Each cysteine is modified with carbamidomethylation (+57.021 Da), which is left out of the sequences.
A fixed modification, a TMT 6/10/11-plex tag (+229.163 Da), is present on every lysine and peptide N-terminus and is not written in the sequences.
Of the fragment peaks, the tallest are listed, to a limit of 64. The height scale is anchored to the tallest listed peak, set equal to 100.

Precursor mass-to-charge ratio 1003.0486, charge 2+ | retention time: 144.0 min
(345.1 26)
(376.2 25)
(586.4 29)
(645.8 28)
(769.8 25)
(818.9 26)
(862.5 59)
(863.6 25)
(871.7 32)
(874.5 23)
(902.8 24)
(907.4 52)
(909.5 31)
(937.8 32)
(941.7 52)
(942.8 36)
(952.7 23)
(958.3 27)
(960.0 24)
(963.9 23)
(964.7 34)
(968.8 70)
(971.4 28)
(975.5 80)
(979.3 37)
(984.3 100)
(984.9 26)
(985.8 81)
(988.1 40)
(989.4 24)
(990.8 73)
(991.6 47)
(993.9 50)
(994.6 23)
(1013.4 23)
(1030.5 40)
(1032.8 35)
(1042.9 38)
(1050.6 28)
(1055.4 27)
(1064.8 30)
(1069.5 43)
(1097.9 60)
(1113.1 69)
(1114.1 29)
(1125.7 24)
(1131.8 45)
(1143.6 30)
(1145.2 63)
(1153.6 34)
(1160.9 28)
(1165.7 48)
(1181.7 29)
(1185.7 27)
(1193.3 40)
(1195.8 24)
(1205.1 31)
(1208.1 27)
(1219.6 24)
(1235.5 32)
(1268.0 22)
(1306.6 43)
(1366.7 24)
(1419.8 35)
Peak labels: 1030.5 [y9], 1143.6 [y10 +L], 1306.6 [y11 +Y], 1419.8 [y12 +L], 345.1 [b1 +D], 586.4 [b3 +LQ], 862.5 [b5 +LY], 975.5 [b6 +L], 1013.4 [y9-17], 1125.7 [y10-18], 993.9 [prec-18^2+], 863.6 [b5 13C]
Possible identities:
* DLQLYLSNLANQIDR (good)
Modifications: only the fixed ones; Monoisotopic mass: 2004.0843 Da; Precursor mass error: -0.8 ppm; Backbone bonds with an ion: 5 of 14; From protein: Neuron navigator 1 (NAV1, Q8NEY1)

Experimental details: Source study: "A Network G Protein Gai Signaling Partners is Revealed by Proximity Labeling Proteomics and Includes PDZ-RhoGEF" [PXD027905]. Source species: Homo sapiens. Proteolysis: trypsin. MS instrument: Orbitrap Fusion | fragmentation: CID. Fragment m/z values are accurate only to about 0.5.